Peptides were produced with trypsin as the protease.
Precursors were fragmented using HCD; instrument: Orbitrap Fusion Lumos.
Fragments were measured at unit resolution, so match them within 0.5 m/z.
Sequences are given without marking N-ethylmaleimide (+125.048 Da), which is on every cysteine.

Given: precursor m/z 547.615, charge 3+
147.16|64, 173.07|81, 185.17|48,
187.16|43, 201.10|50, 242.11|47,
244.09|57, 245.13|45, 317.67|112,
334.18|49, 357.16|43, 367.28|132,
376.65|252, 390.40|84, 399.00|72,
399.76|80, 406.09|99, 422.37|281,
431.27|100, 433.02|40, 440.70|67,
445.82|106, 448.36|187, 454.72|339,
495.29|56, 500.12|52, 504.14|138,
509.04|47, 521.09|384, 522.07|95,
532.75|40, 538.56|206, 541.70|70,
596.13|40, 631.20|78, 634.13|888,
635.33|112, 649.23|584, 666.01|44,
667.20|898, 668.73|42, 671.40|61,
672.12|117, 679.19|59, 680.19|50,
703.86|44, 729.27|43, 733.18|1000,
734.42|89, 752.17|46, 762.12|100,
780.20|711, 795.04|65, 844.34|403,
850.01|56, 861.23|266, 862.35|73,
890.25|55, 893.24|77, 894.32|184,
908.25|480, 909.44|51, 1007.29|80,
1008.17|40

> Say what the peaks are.
406.09 -> y3; 521.09 -> y4; 634.13 -> y5; 317.67 -> y5^2; 733.18 -> y6; 367.28 -> y6^2; 861.23 -> y7; 431.27 -> y7^2; 631.20 -> y11^2; 509.04 -> b4; 596.13 -> b5; 667.20 -> b6; 334.18 -> b6^2; 780.20 -> b7; 390.40 -> b7^2; 908.25 -> b8; 454.72 -> b8^2; 1007.29 -> b9; 762.12 -> b7-H2O; 890.25 -> b8-H2O; 445.82 -> b8-H2O^2; 504.14 -> b9^2 or y4-NH3; 522.07 -> y4 M+1; 862.35 -> y7 M+1; 909.44 -> b8 M+1; 1008.17 -> b9 M+1

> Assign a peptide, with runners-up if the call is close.
ELHESAIQVLDQMK
Estimated probability: 0.99

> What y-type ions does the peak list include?
y3, y4, y5, y6, y7 and y11.

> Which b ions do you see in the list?
b4, b5, b6, b7, b8 and b9.

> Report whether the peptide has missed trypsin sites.
None present.

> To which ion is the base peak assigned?
The peak at m/z 733.18 is assigned to y6, which represents the last 6 residues (VLDQMK), charge 1+.